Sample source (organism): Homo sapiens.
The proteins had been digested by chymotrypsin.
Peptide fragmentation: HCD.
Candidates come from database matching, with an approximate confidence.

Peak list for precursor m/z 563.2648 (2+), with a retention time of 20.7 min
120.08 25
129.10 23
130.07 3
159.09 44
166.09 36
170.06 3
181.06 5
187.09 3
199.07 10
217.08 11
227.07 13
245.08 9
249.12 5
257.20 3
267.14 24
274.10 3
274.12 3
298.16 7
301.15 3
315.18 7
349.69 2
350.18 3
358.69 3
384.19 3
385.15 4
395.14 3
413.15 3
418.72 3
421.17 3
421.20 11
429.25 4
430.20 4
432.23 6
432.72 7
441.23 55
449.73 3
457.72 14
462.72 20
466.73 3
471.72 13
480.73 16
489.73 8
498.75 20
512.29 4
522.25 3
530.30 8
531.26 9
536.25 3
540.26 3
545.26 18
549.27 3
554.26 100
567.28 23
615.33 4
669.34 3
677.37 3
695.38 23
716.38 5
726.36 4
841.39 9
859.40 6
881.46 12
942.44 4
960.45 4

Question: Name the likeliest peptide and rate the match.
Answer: EDWKKGDTF (99%)

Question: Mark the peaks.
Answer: 166.09: y1; 267.14: y2; 567.28: y5; 695.38: y6; 881.46: y7; 441.23: y7++; 498.75: y8++; 245.08: b2; 859.40: b7; 430.20: b7++; 960.45: b8; 480.73: b8++; 249.12: y2-H2O; 421.17: y4-H2O; 549.27: y5-H2O; 677.37: y6-H2O; 432.23: y7-H2O++; 432.72: y7-NH3++; 227.07: b2-H2O; 413.15: b3-H2O; 669.34: b5-H2O; 726.36: b6-H2O; 841.39: b7-H2O; 421.20: b7-H2O++; 942.44: b8-H2O; 471.72: b8-H2O++; 217.08: a2; 554.26: precursor-H2O++; 257.20: internal-KK; 274.10: internal-GDT; 301.15: internal-KGD; 315.18: internal-WK; 429.25: internal-KKGD; 120.08: immonium F; 159.09: immonium W